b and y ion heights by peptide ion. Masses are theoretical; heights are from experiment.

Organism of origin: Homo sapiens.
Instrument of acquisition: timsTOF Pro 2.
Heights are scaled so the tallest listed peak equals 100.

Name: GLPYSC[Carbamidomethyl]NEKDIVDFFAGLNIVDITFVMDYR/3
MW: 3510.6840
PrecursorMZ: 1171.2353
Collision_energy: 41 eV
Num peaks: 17
338.182 78 y2
431.229 24 b4
584.250 22 y4
688.829 64 b12 2+
746.343 100 b13 2+
792.334 47 b7
830.387 56 y6
957.441 22 b17 2+
1044.518 22 y8
1071.004 27 b19 2+
1258.614 22 y10
1341.660 73 b24 2+
1371.698 22 y11
1417.707 82 y24 2+
1464.728 69 b26 2+
1485.741 53 y12
1655.846 51 y14

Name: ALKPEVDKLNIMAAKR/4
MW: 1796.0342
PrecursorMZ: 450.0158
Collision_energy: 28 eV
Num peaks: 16
374.251 36 y3
441.258 12 b8 2+
445.288 69 y4
458.773 50 y8 2+
539.319 34 b5
576.329 100 y5
580.334 45 y10 2+
611.364 12 b11 2+
629.869 10 y11 2+
638.387 21 b6
689.413 11 y6
742.916 53 y13 2+
803.456 49 y7
881.509 11 b8
916.540 35 y8
1159.662 10 y10

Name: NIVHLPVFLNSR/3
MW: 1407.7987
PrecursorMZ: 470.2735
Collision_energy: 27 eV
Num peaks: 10
376.194 48 y3
464.262 22 b4
473.279 67 y8 2+
489.278 50 y4
577.346 11 b5
636.346 100 y5
674.398 74 b6
773.467 11 b7
832.468 11 y7
945.552 11 y8

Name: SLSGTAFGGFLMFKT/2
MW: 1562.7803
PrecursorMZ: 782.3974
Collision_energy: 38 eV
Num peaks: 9
395.229 92 y3
446.225 100 b5
639.353 65 y5
786.422 35 y6
843.443 46 y7
900.465 80 y8
1047.533 42 y9
1219.618 38 y11
1276.639 15 y12

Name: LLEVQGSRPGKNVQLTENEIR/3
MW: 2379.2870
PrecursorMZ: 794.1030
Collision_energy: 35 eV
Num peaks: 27
288.203 64 y2
356.218 59 b3
455.286 86 b4
501.764 97 y8 2+
531.289 36 y4
551.299 58 y9 2+
583.345 55 b5
640.359 63 b12 2+
640.366 32 b6
660.331 14 y5
689.894 36 b13 2+
761.379 14 y6
810.465 15 b15 2+
827.455 50 y14 2+
874.463 74 y7
883.500 33 b8
899.482 13 y16 2+
963.511 15 y17 2+
1013.045 59 y18 2+
1047.053 36 b19 2+
1077.567 100 y19 2+
1101.590 35 y9
1103.595 76 b20 2+
1134.109 29 y20 2+
1165.669 27 b11
1279.712 35 b12
1506.839 56 b14

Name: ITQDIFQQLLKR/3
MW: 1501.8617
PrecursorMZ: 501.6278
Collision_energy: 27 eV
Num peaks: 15
303.214 53 y2
393.253 26 y6 2+
416.298 65 y3
458.225 65 b4
466.787 30 y7 2+
523.329 61 y8 2+
529.382 65 y4
580.843 91 y9 2+
644.872 100 y10 2+
657.441 45 y5
695.396 13 y11 2+
785.499 90 y6
932.568 57 y7
1045.652 38 y8
1160.679 87 y9

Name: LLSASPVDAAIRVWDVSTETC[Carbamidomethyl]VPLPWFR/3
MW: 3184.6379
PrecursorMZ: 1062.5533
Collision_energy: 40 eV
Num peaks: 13
322.187 20 y2
472.277 22 b5
605.319 52 y4
815.456 54 y6
1038.583 100 b11
1074.555 50 y8
1131.080 56 y18 2+
1175.603 40 y9
1186.102 72 b22 2+
1357.692 50 y23 2+
1401.208 44 y24 2+
1480.242 76 y26 2+
1591.794 20 y13

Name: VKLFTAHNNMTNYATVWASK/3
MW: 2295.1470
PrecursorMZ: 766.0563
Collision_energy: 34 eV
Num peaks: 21
305.182 14 y3
341.255 15 b3
399.237 13 b7 2+
463.243 21 y8 2+
491.261 17 y4
513.280 25 b9 2+
520.264 25 y9 2+
629.324 100 b11 2+
686.346 57 b12 2+
691.377 22 y6
750.351 18 y13 2+
762.414 6 y7
818.880 7 y14 2+
903.454 14 b16 2+
925.478 8 y8
978.457 20 y17 2+
1025.553 7 b9
1034.999 26 y18 2+
1039.521 18 y9
1099.047 13 y19 2+
1140.568 38 y10

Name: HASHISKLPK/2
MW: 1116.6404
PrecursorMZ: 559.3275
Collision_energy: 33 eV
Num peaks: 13
244.166 36 y2
296.135 35 b3
357.250 66 y3
433.194 37 b4
485.345 20 y4
546.278 23 b5
572.377 31 y5
633.310 26 b6
685.461 100 y6
822.520 10 y7
874.489 9 b8
909.552 26 y8
980.589 10 y9